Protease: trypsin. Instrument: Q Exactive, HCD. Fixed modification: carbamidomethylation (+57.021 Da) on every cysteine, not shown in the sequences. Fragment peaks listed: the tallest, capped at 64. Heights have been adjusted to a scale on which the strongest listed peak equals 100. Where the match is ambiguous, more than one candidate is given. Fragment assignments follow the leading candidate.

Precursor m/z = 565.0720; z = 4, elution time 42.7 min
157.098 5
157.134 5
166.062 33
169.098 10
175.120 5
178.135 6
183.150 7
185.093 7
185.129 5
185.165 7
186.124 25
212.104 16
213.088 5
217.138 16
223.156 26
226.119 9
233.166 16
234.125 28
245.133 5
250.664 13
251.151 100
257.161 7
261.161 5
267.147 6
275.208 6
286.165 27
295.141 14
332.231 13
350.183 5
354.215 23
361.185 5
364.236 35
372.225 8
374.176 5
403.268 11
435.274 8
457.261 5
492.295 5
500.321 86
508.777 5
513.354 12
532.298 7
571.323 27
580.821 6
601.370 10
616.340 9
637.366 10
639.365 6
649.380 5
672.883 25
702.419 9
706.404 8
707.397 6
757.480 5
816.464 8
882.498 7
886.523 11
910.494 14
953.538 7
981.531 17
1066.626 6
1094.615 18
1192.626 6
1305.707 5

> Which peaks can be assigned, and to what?
275.208 y2, 332.231 y3, 403.268 y4, 500.321 y5, 250.664 y5(2+), 601.370 y6, 702.419 y7, 816.464 y8, 457.261 y9(2+), 251.151 b2, 364.236 b3, 435.274 b4, 492.295 b5, 639.365 b6, 532.298 b10(2+), 580.821 b11(2+), 637.366 b12(2+), 672.883 b13(2+), 223.156 a2, 157.134 internal IA-CO, 169.098 internal AP, 185.129 internal IA, 186.124 internal GK, 212.104 internal PN, 226.119 internal PAG, 257.161 internal AGK, 354.215 internal PAGK, 649.380 internal PNRPIA

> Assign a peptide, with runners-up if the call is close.
- IHIAGFGPNRPIAPNTTPAGKK	99%

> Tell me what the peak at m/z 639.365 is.
m/z 639.365 is due to b6, that is, the first 6 residues (IHIAGF), charge 1+.

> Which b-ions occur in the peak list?
b2, b3, b4, b5, b6, b10, b11, b12 and b13.